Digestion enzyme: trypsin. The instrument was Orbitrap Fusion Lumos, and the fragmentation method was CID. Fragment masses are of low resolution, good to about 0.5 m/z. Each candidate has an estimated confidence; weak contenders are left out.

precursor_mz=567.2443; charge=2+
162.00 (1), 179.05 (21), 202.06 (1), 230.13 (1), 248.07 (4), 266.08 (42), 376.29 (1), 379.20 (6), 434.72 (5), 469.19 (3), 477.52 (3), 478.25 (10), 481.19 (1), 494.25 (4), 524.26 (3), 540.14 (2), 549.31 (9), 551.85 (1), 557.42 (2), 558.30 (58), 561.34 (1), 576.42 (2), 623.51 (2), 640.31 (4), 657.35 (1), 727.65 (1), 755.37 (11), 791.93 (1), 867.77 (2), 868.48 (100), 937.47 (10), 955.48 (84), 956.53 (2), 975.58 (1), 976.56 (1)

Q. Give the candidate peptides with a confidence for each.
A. (tmt)-SC(cam)YDLSC(cam)
Estimated probability: 0.99
Close rivals: nothing close

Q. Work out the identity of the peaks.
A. [(179.05, "y1"), (266.08, "y2"), (379.20, "y3"), (494.25, "y4"), (640.31, "b3"), (755.37, "b4"), (868.48, "b5"), (955.48, "b6"), (248.07, "y2-H2O"), (937.47, "b6-H2O"), (558.30, "p-H2O 2+"), (956.53, "b6 M+1")]

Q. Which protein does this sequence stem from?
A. Glycine--tRNA ligase (GARS1, P41250), residues 465 to 471.

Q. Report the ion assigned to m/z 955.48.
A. Assignment for m/z 955.48: b6, i.e. the first 6 residues (SCYDLS), charge 1+.

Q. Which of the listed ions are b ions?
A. b3, b4, b5 and b6.

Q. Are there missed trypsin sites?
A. Zero missed sites.